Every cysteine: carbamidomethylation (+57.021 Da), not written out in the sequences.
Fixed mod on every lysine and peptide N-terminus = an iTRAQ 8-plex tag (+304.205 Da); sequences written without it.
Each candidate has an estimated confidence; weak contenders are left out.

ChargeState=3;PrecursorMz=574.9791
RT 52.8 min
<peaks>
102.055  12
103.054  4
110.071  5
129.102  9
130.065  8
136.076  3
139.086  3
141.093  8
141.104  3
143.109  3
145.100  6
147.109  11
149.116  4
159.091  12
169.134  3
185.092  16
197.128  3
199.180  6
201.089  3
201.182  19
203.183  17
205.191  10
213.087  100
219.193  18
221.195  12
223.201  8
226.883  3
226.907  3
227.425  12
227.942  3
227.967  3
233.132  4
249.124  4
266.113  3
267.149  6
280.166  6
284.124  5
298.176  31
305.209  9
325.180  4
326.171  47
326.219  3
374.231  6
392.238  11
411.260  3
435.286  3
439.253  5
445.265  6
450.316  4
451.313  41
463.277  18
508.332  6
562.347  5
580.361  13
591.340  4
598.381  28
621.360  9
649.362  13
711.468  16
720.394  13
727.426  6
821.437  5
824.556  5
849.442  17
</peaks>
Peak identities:
- y1+ +K, 451.313
- y2+ +E, 580.361
- y3+ +F, 727.426
- b1+ +S, 392.238
- b2+ +A, 463.277
- b3+ +W, 649.362
- b4+ +A, 720.394
- b5+ +E, 849.442
- y2-H2O+, 562.347
- b2-H2O+, 445.265
- a2+, 435.286
- a3+, 621.360
- a5+, 821.437
- immonium E, 102.055
- immonium W, 159.091
- cleaved tag, 305.209
Best match: SAWAEFFEK (prob. 99%)
Elemental formula: C68[13C]14H119N17[15N]2O21 | Calculated mass: 1721.9238 Da | Share of listed intensity explained: 28% | Bonds covered: 8 of 8 | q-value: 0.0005

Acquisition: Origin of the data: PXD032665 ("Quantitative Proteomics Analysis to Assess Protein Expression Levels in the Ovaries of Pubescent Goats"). The material is from Capra hircus. The sample: strain: Anhui white goat; material: ovary; itraq mix: prepubertal and pubertal ovaries. Digested with trypsin. Note that the instrument was Q Exactive HF.